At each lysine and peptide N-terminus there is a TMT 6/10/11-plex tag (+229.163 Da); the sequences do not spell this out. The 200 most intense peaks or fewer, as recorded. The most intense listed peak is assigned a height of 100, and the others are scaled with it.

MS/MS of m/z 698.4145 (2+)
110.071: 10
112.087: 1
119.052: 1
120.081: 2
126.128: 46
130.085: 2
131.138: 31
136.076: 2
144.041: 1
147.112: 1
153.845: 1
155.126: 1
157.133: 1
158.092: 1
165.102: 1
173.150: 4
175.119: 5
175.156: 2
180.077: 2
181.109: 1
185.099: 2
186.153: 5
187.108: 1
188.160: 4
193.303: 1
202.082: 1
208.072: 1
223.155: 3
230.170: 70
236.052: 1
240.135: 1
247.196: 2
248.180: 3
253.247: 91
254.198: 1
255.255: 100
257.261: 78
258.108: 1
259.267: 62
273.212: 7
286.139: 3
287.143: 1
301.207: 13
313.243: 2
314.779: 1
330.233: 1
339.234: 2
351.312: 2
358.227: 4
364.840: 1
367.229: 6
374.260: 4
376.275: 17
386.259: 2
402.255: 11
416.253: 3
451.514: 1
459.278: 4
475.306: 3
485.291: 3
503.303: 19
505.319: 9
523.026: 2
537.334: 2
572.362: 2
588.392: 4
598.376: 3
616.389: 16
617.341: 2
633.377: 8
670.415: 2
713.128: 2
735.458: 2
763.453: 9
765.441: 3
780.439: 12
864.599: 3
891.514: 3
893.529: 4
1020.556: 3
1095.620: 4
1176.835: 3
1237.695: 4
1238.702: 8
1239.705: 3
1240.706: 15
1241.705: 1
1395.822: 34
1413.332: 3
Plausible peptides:
#1 ATTLFQEK: near certain, 99%
PTMs: only the fixed ones | Molecular formula: C58[13C]8H108N12[15N]2O18 | Error: -2.2 ppm | Intensity explained: 41% | Backbone bonds with an ion: 7 of 7 | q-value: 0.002 | Specificity: one end was not made by the enzyme | Residues whose order the peaks leave open: none
Peaks accounted for: 376.275 -> y1, 505.319 -> y2, 633.377 -> y3, 780.439 -> y4, 893.529 -> y5, 1095.620 -> y7, 301.207 -> b1, 402.255 -> b2, 503.303 -> b3, 616.389 -> b4, 763.453 -> b5, 891.514 -> b6, 1020.556 -> b7, 485.291 -> b3-H2O, 598.376 -> b4-H2O, 273.212 -> a1, 374.260 -> a2, 475.306 -> a3, 588.392 -> a4, 735.458 -> a5, 1395.822 -> precursor, 120.081 -> Imm-F, 230.170 -> whole tag, 126.128 -> tag reporter, 131.138 -> tag reporter

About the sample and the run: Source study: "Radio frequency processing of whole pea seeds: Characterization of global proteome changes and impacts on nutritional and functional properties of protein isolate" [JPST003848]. organism=Lathyrus oleraceus subsp. oleraceus. Conditions of this sample: material: seed protein isolate. Digestion: trypsin. Analysis was carried out on Q Exactive.